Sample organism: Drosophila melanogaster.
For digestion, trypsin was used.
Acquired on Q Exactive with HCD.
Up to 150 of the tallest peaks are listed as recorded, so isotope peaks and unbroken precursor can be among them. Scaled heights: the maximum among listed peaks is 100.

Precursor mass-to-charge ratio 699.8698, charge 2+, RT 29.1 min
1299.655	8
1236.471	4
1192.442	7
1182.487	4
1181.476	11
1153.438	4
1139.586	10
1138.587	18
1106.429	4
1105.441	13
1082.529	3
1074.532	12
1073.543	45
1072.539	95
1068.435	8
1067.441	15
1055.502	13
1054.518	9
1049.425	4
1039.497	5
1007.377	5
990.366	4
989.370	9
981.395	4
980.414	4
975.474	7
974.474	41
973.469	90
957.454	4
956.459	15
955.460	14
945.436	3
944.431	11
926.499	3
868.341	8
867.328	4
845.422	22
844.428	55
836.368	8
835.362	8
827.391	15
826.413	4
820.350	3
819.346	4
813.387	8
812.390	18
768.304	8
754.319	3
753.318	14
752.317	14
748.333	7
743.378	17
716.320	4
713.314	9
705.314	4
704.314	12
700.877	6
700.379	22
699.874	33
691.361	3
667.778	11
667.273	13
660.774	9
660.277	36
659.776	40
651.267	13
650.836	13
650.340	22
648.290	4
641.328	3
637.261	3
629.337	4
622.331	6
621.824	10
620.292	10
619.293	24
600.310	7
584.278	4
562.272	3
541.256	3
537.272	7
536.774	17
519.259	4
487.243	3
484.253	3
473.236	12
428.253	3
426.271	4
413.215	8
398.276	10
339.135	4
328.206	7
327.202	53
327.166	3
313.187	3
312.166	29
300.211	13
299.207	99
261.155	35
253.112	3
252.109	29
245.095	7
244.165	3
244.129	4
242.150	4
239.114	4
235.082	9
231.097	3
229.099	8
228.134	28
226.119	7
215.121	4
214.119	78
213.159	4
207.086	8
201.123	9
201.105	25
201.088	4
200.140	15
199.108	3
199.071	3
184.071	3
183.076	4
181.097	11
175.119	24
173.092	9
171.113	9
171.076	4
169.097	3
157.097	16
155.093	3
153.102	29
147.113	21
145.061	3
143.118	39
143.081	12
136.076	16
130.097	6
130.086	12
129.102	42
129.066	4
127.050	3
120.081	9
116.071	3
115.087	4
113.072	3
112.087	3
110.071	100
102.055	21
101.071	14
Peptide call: VGGIVETNRPDNK, almost certain
Calculated monoisotopic mass: 1397.7263 Da
Precursor mass error: -0.9 ppm
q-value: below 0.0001
Source protein: 26S proteasome non-ATPase regulatory subunit 6 (Rpn7, Q9V3G7)
Protein's organism: Drosophila melanogaster
Measured neutral mass: 1397.725 Da
Residues the ladder does not order: P10-D11
Fragment matches: y1 147.113 | y2 261.155 | y4 473.236 | y5 629.337 | y6 743.378 | y7 844.428 | y8 973.469 | y8(2+) 487.243 | y9 1072.539 | y9(2+) 536.774 | y11(2+) 621.824 | y12 1299.655 | y12(2+) 650.340 | b2 157.097 | b3 214.119 | b4 327.202 | b5 426.271 | b9 926.499 | b11 1138.587 | y1-NH3 130.086 | y2-NH3 244.129 | y7-H2O 826.413 | y8-H2O 955.460 | y9-H2O 1054.518 | y9-NH3 1055.502 | y12-H2O(2+) 641.328 | a2 129.102 | a4 299.207 | a5 398.276 | prec-NH3(2+) 691.361 | prec(2+) 699.874 | internal GI-CO 143.118 | internal GI 171.113 | internal IV 213.159 | internal GGI 228.134 | internal ET 231.097 | imm E 102.055 | imm R-NH3 112.087 | b3 iso1 215.121 | a4 iso1 300.211 | b4 iso1 328.206 | y9(2+) iso1 537.272 | y11(2+) iso1 622.331 | y12(2+) iso1 650.836 | prec(2+) iso1 700.379 | prec(2+) iso2 700.877 | y8-H2O iso1 956.459 | y8 iso1 974.474 | y8 iso2 975.474 | y9 iso1 1073.543 | b11 iso1 1139.586